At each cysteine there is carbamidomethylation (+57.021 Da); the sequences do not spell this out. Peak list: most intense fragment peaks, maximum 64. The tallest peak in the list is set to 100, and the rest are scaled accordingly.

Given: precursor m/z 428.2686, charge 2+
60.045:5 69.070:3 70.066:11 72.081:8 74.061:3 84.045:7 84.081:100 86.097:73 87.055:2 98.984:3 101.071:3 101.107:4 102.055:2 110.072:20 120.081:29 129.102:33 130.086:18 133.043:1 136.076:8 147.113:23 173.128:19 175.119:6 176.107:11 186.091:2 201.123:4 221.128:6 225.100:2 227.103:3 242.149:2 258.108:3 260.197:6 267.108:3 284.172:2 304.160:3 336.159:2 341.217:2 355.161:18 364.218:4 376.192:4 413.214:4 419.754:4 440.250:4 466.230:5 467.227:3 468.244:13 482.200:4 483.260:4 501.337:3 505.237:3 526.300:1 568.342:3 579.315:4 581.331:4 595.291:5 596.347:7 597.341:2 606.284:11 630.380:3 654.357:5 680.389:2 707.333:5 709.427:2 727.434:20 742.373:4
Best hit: KPEQIIK (confidence 99%)
PTMs: none
Molecular formula: C39H70N10O11
Monoisotopic mass: 854.5226 Da
Precursor error: +0.1 ppm
Backbone bonds with an ion: 6 of 6
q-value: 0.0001
Order taken from the database: none
Matched peaks:
70.066	P immonium
84.045	E-H2O immonium
84.081	K-NH3 immonium
86.097	L/I immonium
101.071	Q immonium
101.107	a1
102.055	E immonium
129.102	y1-H2O
130.086	y1-NH3
147.113	y1
260.197	y2
355.161	PEQ internal
364.218	y6++
419.754	parent-NH3++
466.230	b4-NH3
468.244	PEQI internal
483.260	b4
501.337	y4
568.342	a5
579.315	b5-NH3
581.331	PEQII internal
596.347	b5
630.380	y5
709.427	b6
727.434	y6

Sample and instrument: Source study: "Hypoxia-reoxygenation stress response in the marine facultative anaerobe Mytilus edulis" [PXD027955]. The material is from Mytilus edulis. Sample details: material: digestive gland mitochondria; extract: phosphoprotein enrichment; treatment: hypoxia-reoxygenation (10 min anoxia, 15 min reoxygenation). Proteolysis was carried out with trypsin. The experiment used Q Exactive as its mass spectrometer.